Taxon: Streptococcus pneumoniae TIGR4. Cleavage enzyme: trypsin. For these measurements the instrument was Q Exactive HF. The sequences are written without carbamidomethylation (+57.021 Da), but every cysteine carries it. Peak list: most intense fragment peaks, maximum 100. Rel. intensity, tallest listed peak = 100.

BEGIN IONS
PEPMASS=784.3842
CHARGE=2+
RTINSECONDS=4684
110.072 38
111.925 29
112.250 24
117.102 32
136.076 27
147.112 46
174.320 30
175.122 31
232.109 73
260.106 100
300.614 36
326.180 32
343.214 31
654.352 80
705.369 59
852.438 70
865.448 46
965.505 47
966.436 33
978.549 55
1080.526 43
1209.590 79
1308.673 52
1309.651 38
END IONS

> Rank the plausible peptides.
VCVEDLFFNTPAR
Reliability: 0.99

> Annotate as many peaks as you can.
b2 260.106 | y10 1209.590 | a2 232.109 | y7 852.438 | y6 705.369 | y11 1308.673 | y8 965.505 | y3-NH3 326.180 | y3 343.214 | y1 175.122